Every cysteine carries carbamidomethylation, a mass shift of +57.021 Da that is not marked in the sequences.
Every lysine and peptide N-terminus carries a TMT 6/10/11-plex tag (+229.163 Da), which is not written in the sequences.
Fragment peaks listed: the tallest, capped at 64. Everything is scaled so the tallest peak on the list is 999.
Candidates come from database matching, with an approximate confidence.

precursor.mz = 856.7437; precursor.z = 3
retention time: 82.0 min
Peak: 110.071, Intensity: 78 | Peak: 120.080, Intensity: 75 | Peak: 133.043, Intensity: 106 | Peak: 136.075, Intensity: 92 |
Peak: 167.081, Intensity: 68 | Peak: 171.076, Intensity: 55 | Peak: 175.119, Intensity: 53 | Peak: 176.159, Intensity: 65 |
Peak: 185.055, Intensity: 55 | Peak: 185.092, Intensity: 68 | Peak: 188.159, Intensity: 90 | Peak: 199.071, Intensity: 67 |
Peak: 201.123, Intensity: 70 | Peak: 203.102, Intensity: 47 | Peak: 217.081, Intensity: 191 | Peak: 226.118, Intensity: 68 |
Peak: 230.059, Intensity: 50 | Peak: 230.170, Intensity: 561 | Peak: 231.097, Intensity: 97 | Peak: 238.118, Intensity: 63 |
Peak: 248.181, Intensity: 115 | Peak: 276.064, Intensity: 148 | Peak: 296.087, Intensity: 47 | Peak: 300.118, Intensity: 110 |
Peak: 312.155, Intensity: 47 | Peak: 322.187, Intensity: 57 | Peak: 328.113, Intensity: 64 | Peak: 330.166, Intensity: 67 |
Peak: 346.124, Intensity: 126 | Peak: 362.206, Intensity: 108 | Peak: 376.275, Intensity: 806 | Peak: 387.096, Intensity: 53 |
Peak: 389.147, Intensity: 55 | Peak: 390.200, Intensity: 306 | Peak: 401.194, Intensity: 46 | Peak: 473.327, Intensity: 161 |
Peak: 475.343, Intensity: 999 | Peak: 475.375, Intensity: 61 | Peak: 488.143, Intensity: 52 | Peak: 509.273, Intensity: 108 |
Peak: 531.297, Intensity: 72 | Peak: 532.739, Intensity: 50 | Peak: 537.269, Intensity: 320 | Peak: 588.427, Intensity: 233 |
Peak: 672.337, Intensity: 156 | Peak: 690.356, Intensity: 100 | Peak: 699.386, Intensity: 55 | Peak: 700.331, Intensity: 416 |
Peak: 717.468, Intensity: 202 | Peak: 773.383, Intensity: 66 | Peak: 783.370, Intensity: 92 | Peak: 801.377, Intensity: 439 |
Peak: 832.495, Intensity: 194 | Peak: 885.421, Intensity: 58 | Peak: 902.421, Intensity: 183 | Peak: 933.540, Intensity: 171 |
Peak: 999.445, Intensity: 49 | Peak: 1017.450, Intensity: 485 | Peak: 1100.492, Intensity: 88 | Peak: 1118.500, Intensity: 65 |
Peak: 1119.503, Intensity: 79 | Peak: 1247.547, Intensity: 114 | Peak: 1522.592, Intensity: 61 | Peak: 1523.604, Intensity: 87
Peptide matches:
1. CFYTTDTECDLTDEIVK (prob. 0.99)
Modified residues: only the fixed ones
Elemental formula: C105[13C]8H176N22[15N]2O39S2
Theoretical neutral mass: 2567.2177 Da
Error: -3.3 ppm
Explained intensity: 81%
Backbone bonds with an ion: 15 of 16
Source protein: Tissue factor (F3, P13726)
Residues: 81-97
Stretches of unproven order: C9-D10
Assignments: 120.080 (imm(F)); 133.043 (imm(C(cam))); 136.075 (imm(Y)); 185.092 (internal TT-H2O); 199.071 (internal TD-H2O); 203.102 (internal TT); 217.081 (internal TD); 230.170 (tag ion); 231.097 (internal TE); 276.064 (internal CD); 312.155 (internal DLT-H2O); 328.113 (internal DTE-H2O); 330.166 (internal DLT); 346.124 (internal DTE); 362.206 (a1); 376.275 (y1); 389.147 (internal CDL); 390.200 (b1); 475.343 (y2); 509.273 (a2); 537.269 (b2); 588.427 (y3); 672.337 (a3); 700.331 (b3); 717.468 (y4); 773.383 (a4); 783.370 (b4-H2O); 801.377 (b4); 832.495 (y5); 902.421 (b5); 933.540 (y6); 999.445 (b6-H2O); 1017.450 (b6); 1100.492 (b7-H2O); 1118.500 (b7); 1119.503 (b7 13C); 1247.547 (b8); 1522.592 (b10); 1523.604 (b10 13C)

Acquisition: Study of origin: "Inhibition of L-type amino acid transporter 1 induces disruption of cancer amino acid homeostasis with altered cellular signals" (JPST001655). The sample analysed here came from Homo sapiens. The sample: material: biliary tract cancer cells; strain: KKU-213; time: 30 min; extract: Fe(III)-IMAC phosphopeptide enrichment. Cleaved with trypsin. The data come from Q Exactive.